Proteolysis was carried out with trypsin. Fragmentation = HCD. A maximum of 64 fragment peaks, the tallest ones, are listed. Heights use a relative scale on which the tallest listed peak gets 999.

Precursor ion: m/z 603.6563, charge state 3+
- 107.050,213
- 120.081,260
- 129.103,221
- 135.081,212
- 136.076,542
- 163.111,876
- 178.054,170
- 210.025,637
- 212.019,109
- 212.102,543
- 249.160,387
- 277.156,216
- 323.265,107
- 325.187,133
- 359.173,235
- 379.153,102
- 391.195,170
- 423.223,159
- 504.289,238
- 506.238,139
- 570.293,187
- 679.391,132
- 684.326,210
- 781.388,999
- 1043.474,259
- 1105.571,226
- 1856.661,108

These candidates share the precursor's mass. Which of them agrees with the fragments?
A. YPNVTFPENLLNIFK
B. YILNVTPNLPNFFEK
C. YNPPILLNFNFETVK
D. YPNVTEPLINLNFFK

(B)
b and y ions that find a matching peak: 0 for A, 8 for B, 0 for C and 0 for D.

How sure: high
Peak assignments:
- 120.08: imm(F)
- 129.10: y1-H2O
- 136.08: imm(Y)
- 212.10: int PN
- 249.16: a2
- 277.16: b2
- 325.19: int PNL
- 359.17: int PNF
- 391.20: y6²⁺
- 423.22: y3
- 504.29: b4
- 506.24: int PNFF
- 570.29: y4
- 684.33: y5
- 781.39: y6
- 1105.57: y9